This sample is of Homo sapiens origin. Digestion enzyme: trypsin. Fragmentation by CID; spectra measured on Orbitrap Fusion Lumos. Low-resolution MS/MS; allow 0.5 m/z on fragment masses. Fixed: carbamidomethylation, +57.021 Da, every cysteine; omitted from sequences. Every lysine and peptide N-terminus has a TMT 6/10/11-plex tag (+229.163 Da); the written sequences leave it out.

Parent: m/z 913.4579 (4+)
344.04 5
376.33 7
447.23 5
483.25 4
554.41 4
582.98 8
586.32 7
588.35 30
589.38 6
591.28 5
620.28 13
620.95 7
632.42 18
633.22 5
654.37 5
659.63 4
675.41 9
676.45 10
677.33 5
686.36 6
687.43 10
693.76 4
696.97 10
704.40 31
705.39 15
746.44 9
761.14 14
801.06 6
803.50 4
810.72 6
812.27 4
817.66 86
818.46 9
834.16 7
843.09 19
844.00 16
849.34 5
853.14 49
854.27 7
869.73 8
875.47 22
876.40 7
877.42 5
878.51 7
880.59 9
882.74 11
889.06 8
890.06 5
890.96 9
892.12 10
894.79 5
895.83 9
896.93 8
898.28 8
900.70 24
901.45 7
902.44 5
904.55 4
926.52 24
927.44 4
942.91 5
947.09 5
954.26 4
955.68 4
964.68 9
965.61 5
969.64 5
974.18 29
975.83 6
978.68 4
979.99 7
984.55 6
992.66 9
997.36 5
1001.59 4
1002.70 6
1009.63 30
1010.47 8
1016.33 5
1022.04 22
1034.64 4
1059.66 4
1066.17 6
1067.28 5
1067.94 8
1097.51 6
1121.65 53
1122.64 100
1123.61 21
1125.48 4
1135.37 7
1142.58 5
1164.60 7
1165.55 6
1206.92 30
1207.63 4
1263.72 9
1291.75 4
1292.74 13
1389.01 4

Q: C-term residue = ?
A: K = lysine.

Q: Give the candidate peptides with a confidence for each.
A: NPVNYFAEVEQIAFDPSNM[Oxidation]PPGIEASPDK 99%

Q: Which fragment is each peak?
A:
376.33 → y1
588.35 → y3
675.41 → y4
746.44 → y5
875.47 → y6
1142.58 → y9
620.28 → y10++
843.09 → y14++
900.70 → y15++
974.18 → y16++
1009.63 → y17++
1066.17 → y18++
654.37 → b4
964.68 → b6
1164.60 → b8
582.98 → b8++
1263.72 → b9
696.97 → b10++
853.14 → b13++
926.52 → b14++
1206.92 → b19++
817.66 → b5 or b12++
589.38 → y3 isotope
876.40 → y6 isotope
965.61 → b6 isotope
1165.55 → b8 isotope

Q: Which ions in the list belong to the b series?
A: b4, b6, b8, b9, b10, b13, b14 and b19.

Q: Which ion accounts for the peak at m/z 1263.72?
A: The ion b9 gives the peak at m/z 1263.72; it corresponds to the first 9 residues (NPVNYFAEV), charge 1+.